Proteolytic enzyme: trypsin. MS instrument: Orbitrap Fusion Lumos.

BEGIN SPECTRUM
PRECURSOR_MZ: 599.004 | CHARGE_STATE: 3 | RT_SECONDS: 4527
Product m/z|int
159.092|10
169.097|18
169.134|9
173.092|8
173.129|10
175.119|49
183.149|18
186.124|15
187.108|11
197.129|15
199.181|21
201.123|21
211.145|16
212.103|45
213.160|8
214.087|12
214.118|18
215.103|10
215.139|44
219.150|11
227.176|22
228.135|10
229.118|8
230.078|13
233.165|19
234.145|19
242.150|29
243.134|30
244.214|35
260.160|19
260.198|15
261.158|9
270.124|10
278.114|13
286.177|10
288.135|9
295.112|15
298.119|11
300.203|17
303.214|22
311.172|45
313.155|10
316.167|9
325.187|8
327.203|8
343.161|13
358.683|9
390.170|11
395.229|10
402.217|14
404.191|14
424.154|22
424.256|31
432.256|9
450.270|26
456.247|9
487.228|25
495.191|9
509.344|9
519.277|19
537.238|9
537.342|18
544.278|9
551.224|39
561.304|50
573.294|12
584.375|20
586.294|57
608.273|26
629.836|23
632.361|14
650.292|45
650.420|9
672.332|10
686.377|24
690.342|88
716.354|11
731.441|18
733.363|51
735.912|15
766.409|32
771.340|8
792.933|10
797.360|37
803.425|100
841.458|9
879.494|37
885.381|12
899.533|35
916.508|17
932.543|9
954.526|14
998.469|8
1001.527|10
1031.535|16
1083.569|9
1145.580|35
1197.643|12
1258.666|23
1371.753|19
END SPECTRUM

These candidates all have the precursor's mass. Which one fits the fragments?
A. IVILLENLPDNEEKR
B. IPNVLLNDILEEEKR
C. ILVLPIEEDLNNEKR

B: IPNVLLNDILEEEKR.

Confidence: near certain, 99%
Annotation:
175.119: y1
303.214: y2
432.256: y3
561.304: y4
690.342: y5
803.425: y6
402.217: y6++
916.508: y7
1031.535: y8
1145.580: y9
573.294: y9++
1258.666: y10
629.836: y10++
1371.753: y11
686.377: y11++
735.912: y12++
792.933: y13++
841.458: y14++
211.145: b2
325.187: b3
424.256: b4
537.342: b5
650.420: b6
879.494: b8
544.278: y4-NH3
672.332: y5-H2O
183.149: a2
509.344: a5
311.172: int(PNV)
327.203: int(NVL)
343.161: int(LND)
456.247: int(LLND)
Apparently also in the isolation window: FM[+15.9949]ELAYNLFVM[+15.9949]NDR, charge 3, m/z 598.94; its peaks: b2 295.112, y3 404.191, b3 424.154, b4 537.238, y4 551.224, b5 608.273, y5 650.292, b6 771.340, y6 797.360, b7 885.381, b8 998.469